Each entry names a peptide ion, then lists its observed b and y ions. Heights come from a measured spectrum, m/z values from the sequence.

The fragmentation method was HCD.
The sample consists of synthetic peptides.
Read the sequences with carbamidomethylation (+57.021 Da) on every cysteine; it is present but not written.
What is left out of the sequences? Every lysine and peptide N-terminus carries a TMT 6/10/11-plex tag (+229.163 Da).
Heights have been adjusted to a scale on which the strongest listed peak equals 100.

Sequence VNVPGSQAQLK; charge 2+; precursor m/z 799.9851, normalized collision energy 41
<peak mz="329.239" i="40"/> "b1"
<peak mz="376.276" i="30"/> "y1"
<peak mz="443.282" i="100"/> "b2"
<peak mz="489.360" i="16"/> "y2"
<peak mz="542.350" i="25"/> "b3"
<peak mz="617.418" i="9"/> "y3"
<peak mz="688.456" i="10"/> "y4"
<peak mz="696.424" i="3"/> "b5"
<peak mz="783.456" i="3"/> "b6"
<peak mz="816.514" i="3"/> "y5"
<peak mz="903.546" i="3"/> "y6"
<peak mz="911.515" i="4"/> "b7"
<peak mz="960.568" i="3"/> "y7"
<peak mz="982.552" i="2"/> "b8"
<peak mz="1057.620" i="18"/> "y8"
<peak mz="1110.610" i="2"/> "b9"
<peak mz="1270.732" i="1"/> "y10"

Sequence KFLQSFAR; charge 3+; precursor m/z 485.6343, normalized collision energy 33
<peak mz="175.119" i="100"/> "y1"
<peak mz="294.218" i="33"/> "b1^2+"
<peak mz="367.752" i="33"/> "b2^2+"
<peak mz="424.294" i="44"/> "b3^2+"
<peak mz="480.257" i="11"/> "y4"
<peak mz="488.323" i="67"/> "b4^2+"
<peak mz="531.839" i="100"/> "b5^2+"
<peak mz="605.373" i="50"/> "b6^2+"
<peak mz="608.315" i="22"/> "y5"
<peak mz="640.892" i="44"/> "b7^2+"
<peak mz="721.399" i="11"/> "y6"
<peak mz="868.468" i="17"/> "y7"

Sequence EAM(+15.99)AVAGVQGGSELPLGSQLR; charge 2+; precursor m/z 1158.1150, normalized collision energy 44
<peak mz="175.119" i="42"/> "y1"
<peak mz="288.203" i="9"/> "y2"
<peak mz="359.213" i="100"/> "b1"
<peak mz="416.262" i="7"/> "y3"
<peak mz="430.250" i="94"/> "b2"
<peak mz="503.294" i="6"/> "y4"
<peak mz="560.315" i="11"/> "y5"
<peak mz="577.285" i="21"/> "b3"
<peak mz="648.322" i="16"/> "b4"
<peak mz="673.399" i="3"/> "y6"
<peak mz="747.391" i="7"/> "b5"
<peak mz="770.452" i="34"/> "y7"
<peak mz="818.428" i="4"/> "b6"
<peak mz="875.449" i="8"/> "b7"
<peak mz="883.536" i="32"/> "y8"
<peak mz="974.518" i="4"/> "b8"
<peak mz="1012.579" i="5"/> "y9"
<peak mz="1099.611" i="3"/> "y10"
<peak mz="1156.632" i="4"/> "y11"
<peak mz="1213.654" i="13"/> "y12"
<peak mz="1341.712" i="8"/> "y13"
<peak mz="1440.781" i="3"/> "y14"
<peak mz="1497.802" i="9"/> "y15"
<peak mz="1568.839" i="12"/> "y16"
<peak mz="1738.945" i="5"/> "y18"

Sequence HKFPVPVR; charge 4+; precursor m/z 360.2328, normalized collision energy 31
<peak mz="175.119" i="20"/> "y1"
<peak mz="184.118" i="17"/> "b1^2+"
<peak mz="186.124" i="5"/> "y3^2+"
<peak mz="242.167" i="4"/> "b2^3+"
<peak mz="274.187" i="4"/> "y2"
<peak mz="291.190" i="5"/> "b3^3+"
<peak mz="362.747" i="78"/> "b2^2+"
<peak mz="367.229" i="6"/> "b1"
<peak mz="371.240" i="66"/> "y3"
<peak mz="436.281" i="100"/> "b3^2+"
<peak mz="470.309" i="3"/> "y4"
<peak mz="534.342" i="1"/> "b5^2+"
<peak mz="567.361" i="9"/> "y5"
<peak mz="714.430" i="1"/> "y6"

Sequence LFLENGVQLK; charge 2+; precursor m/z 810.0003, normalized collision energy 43
<peak mz="343.254" i="100"/> "b1"
<peak mz="376.276" i="62"/> "y1"
<peak mz="444.279" i="3"/> "y6^2+"
<peak mz="489.360" i="33"/> "y2"
<peak mz="490.323" i="72"/> "b2"
<peak mz="603.407" i="30"/> "b3"
<peak mz="617.418" i="28"/> "y3"
<peak mz="716.487" i="7"/> "y4"
<peak mz="732.449" i="28"/> "b4"
<peak mz="773.508" i="12"/> "y5"
<peak mz="846.492" i="17"/> "b5"
<peak mz="887.551" i="11"/> "y6"
<peak mz="903.514" i="25"/> "b6"
<peak mz="1002.582" i="12"/> "b7"
<peak mz="1016.594" i="8"/> "y7"
<peak mz="1129.678" i="5"/> "y8"
<peak mz="1130.641" i="12"/> "b8"
<peak mz="1243.725" i="2"/> "b9"
<peak mz="1276.746" i="4"/> "y9"

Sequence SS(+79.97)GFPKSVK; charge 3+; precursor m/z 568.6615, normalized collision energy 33
<peak mz="317.202" i="8"/> "b1"
<peak mz="376.276" i="20"/> "y1"
<peak mz="460.321" i="2"/> "y4^2+"
<peak mz="475.344" i="2"/> "y2"
<peak mz="484.201" i="13"/> "b2"
<peak mz="508.847" i="100"/> "y5^2+"
<peak mz="541.222" i="2"/> "b3"
<peak mz="571.804" i="8"/> "b6^2+"
<peak mz="582.381" i="9"/> "y6^2+"
<peak mz="610.892" i="79"/> "y7^2+"
<peak mz="664.854" i="3"/> "b8^2+"
<peak mz="688.290" i="17"/> "b4"
<peak mz="694.391" i="3"/> "y8^2+"

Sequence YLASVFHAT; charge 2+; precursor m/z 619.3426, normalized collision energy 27
<peak mz="328.162" i="16"/> "y3"
<peak mz="393.234" i="2"/> "b1"
<peak mz="475.230" i="6"/> "y4"
<peak mz="506.318" i="2"/> "b2"
<peak mz="524.295" i="94"/> "b7^2+"
<peak mz="559.813" i="80"/> "b8^2+"
<peak mz="574.298" i="1"/> "y5"
<peak mz="577.355" i="5"/> "b3"
<peak mz="664.387" i="9"/> "b4"
<peak mz="763.455" i="35"/> "b5"
<peak mz="910.524" i="100"/> "b6"
<peak mz="1047.583" i="3"/> "b7"

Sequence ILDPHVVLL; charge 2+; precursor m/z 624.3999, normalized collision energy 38
<peak mz="245.186" i="4"/> "y2"
<peak mz="343.254" i="7"/> "b1"
<peak mz="403.242" i="94"/> "b5^2+"
<peak mz="452.776" i="23"/> "b6^2+"
<peak mz="453.276" i="9"/> "y8^2+"
<peak mz="456.338" i="5"/> "b2"
<peak mz="502.311" i="5"/> "b7^2+"
<peak mz="571.365" i="100"/> "b3"
<peak mz="668.418" i="31"/> "b4"
<peak mz="677.434" i="2"/> "y6"
<peak mz="805.477" i="5"/> "b5"

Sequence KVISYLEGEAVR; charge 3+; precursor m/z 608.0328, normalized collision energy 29
<peak mz="175.119" i="41"/> "y1"
<peak mz="294.218" i="19"/> "b1^2+"
<peak mz="343.752" i="40"/> "b2^2+"
<peak mz="345.224" i="32"/> "y3"
<peak mz="400.294" i="82"/> "b3^2+"
<peak mz="443.810" i="34"/> "b4^2+"
<peak mz="525.342" i="38"/> "b5^2+"
<peak mz="531.289" i="33"/> "y5"
<peak mz="581.884" i="50"/> "b6^2+"
<peak mz="646.405" i="81"/> "b7^2+"
<peak mz="660.331" i="28"/> "y6"
<peak mz="674.916" i="19"/> "b8^2+"
<peak mz="739.437" i="100"/> "b9^2+"
<peak mz="773.415" i="16"/> "y7"
<peak mz="774.956" i="89"/> "b10^2+"
<peak mz="799.581" i="3"/> "b3"
<peak mz="824.490" i="21"/> "b11^2+"
<peak mz="936.479" i="11"/> "y8"
<peak mz="1023.511" i="34"/> "y9"
<peak mz="1136.595" i="13"/> "y10"
<peak mz="1235.663" i="6"/> "y11"

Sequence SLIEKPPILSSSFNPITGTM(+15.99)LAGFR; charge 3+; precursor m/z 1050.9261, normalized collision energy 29
<peak mz="175.119" i="8"/> "y1"
<peak mz="317.202" i="11"/> "b1"
<peak mz="379.209" i="6"/> "y3"
<peak mz="430.286" i="10"/> "b2"
<peak mz="450.246" i="5"/> "y4"
<peak mz="515.339" i="36"/> "b5^2+"
<peak mz="543.370" i="14"/> "b3"
<peak mz="563.330" i="2"/> "y5"
<peak mz="563.865" i="11"/> "b6^2+"
<peak mz="590.313" i="5"/> "y11^2+"
<peak mz="647.335" i="4"/> "y12^2+"
<peak mz="668.934" i="51"/> "b8^2+"
<peak mz="672.413" i="13"/> "b4"
<peak mz="725.476" i="45"/> "b9^2+"
<peak mz="768.992" i="22"/> "b10^2+"
<peak mz="812.508" i="16"/> "b11^2+"
<peak mz="856.024" i="31"/> "b12^2+"
<peak mz="868.435" i="9"/> "y8"
<peak mz="929.558" i="24"/> "b13^2+"
<peak mz="969.482" i="16"/> "y9"
<peak mz="986.580" i="100"/> "b14^2+"
<peak mz="1035.106" i="6"/> "b15^2+"
<peak mz="1061.554" i="10"/> "y20^2+"
<peak mz="1091.648" i="14"/> "b16^2+"
<peak mz="1142.172" i="6"/> "b17^2+"
<peak mz="1179.619" i="36"/> "y11"
<peak mz="1240.183" i="5"/> "y21^2+"
<peak mz="1293.662" i="13"/> "y12"
<peak mz="1304.704" i="4"/> "y22^2+"
<peak mz="1361.246" i="3"/> "y23^2+"
<peak mz="1386.785" i="4"/> "b22^2+"
<peak mz="1440.730" i="5"/> "y13"
<peak mz="1449.944" i="4"/> "b9"
<peak mz="1527.762" i="5"/> "y14"
<peak mz="1701.827" i="8"/> "y16"
<peak mz="1814.911" i="6"/> "y17"
<peak mz="1972.152" i="3"/> "b14"